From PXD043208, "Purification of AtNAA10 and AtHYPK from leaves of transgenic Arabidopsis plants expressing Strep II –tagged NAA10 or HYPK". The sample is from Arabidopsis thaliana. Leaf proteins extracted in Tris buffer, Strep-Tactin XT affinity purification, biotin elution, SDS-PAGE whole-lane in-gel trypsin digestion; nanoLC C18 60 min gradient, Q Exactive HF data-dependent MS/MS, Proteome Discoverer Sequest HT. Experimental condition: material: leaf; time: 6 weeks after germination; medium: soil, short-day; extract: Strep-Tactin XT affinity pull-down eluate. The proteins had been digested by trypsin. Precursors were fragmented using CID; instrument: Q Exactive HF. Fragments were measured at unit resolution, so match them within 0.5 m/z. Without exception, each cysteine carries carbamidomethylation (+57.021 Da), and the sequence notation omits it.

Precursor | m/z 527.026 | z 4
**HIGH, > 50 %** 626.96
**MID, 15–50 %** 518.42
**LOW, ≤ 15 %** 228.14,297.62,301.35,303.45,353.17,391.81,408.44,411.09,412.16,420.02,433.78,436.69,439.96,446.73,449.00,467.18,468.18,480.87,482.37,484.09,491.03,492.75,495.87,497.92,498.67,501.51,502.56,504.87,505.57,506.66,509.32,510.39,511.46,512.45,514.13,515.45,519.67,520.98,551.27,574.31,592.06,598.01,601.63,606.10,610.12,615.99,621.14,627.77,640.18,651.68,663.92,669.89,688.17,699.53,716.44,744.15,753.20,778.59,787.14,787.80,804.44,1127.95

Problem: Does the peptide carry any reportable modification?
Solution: Yes, the peptide carries oxidation on M5.

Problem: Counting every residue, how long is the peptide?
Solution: 20 residues long.

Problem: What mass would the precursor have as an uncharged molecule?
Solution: That works out to 2104.075 Da: (m/z − 1.00728) × 4.

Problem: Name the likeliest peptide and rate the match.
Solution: VQSAM[Oxidation]ASIAASREADLNAKR
Chance of being right: 0.95
Alternatives: none

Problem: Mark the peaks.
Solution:
b2	228.14
y5^2	301.35
y11^2	615.99
y18-NH3^3 or y18-H2O^3	621.14
y18^3	626.96